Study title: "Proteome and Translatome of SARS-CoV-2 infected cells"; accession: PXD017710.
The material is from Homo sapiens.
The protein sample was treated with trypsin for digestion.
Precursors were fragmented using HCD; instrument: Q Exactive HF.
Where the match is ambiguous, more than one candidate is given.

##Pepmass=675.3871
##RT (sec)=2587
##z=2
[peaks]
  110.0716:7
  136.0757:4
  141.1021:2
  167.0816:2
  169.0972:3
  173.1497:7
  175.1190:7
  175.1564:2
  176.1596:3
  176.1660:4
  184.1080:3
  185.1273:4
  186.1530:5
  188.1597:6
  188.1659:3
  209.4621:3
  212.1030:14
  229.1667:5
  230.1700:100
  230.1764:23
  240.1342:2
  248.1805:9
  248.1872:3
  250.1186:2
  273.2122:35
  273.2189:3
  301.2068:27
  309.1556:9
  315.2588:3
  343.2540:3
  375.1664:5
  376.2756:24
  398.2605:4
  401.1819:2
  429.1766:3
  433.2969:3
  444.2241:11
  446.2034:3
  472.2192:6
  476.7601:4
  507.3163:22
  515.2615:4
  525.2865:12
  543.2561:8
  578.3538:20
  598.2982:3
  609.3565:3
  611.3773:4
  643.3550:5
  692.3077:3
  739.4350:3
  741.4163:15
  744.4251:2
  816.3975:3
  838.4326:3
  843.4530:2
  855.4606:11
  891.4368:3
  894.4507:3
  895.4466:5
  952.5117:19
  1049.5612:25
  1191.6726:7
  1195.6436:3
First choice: [TMT6plex]-APPNYAMK[TMT6plex]
Reliability: confident, 99%
Modified residues: a TMT 6/10/11-plex tag on the N-terminus and a TMT 6/10/11-plex tag on K8 | Elemental formula: C56[13C]8H102N12[15N]2O15S | Calculated monoisotopic mass: 1348.7579 Da | Intensity explained: 68% | Bond coverage: 7 of 7 | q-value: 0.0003 | From protein: RNA polymerase-associated protein RTF1 homolog (RTF1, Q92541) | Protein's organism: Homo sapiens
Peaks accounted for:
y1 +K[TMT6plex] 376.2756
y2 +M 507.3163
y3 +A 578.3538
y4 +Y 741.4163
y5 +N 855.4606
y6 +P 952.5117
y6 2+ 476.7601
y7 +P 1049.5612
y7 2+ 525.2865
b1 +[TMT6plex]-A 301.2068
b2 +P 398.2605
b4 +PN 609.3565
b6 +YA 843.4530
y5-NH3 838.4326
a1 273.2122
int. PN-CO 184.1080
int. PN 212.1030
int. PPN 309.1556
int. PNY 375.1664
int. PNYA 446.2034
int. PPNY 472.2192
int. PPNYA 543.2561
imm(Y) 136.0757
tag ion 230.1700